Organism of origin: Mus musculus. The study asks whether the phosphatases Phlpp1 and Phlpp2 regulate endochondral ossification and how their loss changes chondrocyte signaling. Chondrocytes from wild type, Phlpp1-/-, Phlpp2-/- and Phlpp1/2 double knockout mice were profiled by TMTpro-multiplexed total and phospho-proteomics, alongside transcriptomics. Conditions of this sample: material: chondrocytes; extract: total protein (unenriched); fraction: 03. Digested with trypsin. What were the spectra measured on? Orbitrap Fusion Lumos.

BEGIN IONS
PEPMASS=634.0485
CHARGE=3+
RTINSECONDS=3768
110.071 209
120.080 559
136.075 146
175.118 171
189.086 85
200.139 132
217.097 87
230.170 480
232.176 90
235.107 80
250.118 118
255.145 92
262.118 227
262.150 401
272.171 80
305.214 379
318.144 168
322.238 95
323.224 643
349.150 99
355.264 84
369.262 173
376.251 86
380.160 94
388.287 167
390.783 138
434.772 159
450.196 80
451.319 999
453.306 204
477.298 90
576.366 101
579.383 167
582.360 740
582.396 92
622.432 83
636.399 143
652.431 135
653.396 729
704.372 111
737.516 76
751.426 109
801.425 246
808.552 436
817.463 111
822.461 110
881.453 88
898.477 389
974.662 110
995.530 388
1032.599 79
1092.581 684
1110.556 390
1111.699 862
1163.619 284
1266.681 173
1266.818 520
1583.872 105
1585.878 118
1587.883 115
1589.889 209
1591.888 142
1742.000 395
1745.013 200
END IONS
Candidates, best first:
  (tmtpro)-K(tmtpro)APPPPPTSFPR (prob. 99%)
Modified residues: a TMTpro tag on the N-terminus and a TMTpro tag on K1; Precursor error: +0.5 ppm; Share of listed intensity explained: 29%; Backbone bonds with an ion: 8 of 11; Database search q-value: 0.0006; Protein match: Protein transport protein Sec16A (Sec16a, E9QAT4); Residues: 2171-2182; Species: Mus musculus; Observed mass: 1899.124 Da; Order not shown by the fragments: P7-F10
Marked peaks: 175.118 = y1, 272.171 = y2, 704.372 = y6, 801.425 = y7, 898.477 = y8, 995.530 = y9, 1092.581 = y10, 1163.619 = y11, 737.516 = b1, 369.262 = b1 2+, 808.552 = b2, 453.306 = b3 2+, 255.145 = y2-NH3, 881.453 = y8-NH3, 120.080 = Imm-F, 305.214 = cleaved tag